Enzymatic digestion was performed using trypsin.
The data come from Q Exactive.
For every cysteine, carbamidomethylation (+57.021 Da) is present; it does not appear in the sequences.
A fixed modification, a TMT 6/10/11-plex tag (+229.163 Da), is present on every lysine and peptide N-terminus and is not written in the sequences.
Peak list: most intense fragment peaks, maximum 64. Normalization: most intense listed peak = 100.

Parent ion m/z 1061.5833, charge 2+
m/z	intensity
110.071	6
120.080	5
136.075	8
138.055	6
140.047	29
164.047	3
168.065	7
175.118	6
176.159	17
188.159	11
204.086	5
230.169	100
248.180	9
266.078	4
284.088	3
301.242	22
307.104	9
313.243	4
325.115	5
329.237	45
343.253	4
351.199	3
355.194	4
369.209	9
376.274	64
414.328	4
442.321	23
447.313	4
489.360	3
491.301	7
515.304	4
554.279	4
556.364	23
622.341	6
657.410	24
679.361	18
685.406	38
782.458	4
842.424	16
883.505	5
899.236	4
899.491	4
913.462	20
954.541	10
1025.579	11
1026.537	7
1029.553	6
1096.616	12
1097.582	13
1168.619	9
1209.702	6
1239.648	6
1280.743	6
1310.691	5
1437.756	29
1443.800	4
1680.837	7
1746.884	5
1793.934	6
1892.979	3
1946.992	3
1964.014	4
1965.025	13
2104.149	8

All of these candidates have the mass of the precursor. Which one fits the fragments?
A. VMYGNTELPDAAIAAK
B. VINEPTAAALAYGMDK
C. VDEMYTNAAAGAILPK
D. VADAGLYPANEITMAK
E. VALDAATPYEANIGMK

Answer: B

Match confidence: 99%
Identified fragments: 136.075: imm. Y; 230.169: whole tag; 301.242: a1+; 329.237: b1+; 376.274: y1+; 414.328: a2+; 442.321: b2+; 491.301: y2+; 556.364: b3+; 622.341: y3+; 657.410: a4+; 679.361: y4+; 685.406: b4+; 782.458: b5+; 842.424: y5+; 883.505: b6+; 913.462: y6+; 954.541: b7+; 1025.579: b8+; 1026.537: y7+; 1096.616: b9+; 1097.582: y8+; 1168.619: y9+; 1209.702: b10+; 1239.648: y10+; 1280.743: b11+; 1437.756: y12+; 1443.800: b12+; 1680.837: y14+; 1746.884: b15+; 1793.934: y15+